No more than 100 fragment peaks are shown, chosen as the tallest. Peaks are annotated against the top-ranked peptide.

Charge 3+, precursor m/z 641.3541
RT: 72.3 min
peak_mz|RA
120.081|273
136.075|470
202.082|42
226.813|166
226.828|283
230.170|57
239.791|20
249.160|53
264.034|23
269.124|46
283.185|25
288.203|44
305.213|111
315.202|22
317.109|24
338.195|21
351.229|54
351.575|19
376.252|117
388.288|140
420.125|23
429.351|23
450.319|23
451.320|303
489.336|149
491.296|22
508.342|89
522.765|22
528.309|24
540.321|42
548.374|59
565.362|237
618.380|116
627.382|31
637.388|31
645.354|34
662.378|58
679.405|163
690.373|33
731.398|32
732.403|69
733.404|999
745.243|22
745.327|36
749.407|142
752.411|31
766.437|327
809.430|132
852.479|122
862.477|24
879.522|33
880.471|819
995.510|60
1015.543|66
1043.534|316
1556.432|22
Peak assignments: 120.081 (imm(F)) | 136.075 (imm(Y)) | 202.082 (int(SN)) | 283.185 (y2(2+)) | 305.213 (intact tag) | 376.252 (b1) | 451.320 (y1) | 489.336 (b2) | 565.362 (y2) | 618.380 (b3) | 662.378 (y3-NH3) | 679.405 (y3) | 733.404 (b4) | 749.407 (y4-NH3) | 766.437 (y4) | 852.479 (a5) | 879.522 (y5) | 880.471 (b5) | 1015.543 (a6) | 1043.534 (b6)
First choice: [+304.2071]-AIEN[+0.9840]FYISNNK[+304.2071] - 99%
Mods: a TMTpro tag on the N-terminus, deamidation on N4 and a TMTpro tag on K11
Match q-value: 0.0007
Observed mass: 1921.040 Da
Order not fixed by the main ion series: none

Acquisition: Digestion enzyme: trypsin. Measured on Orbitrap Fusion Lumos.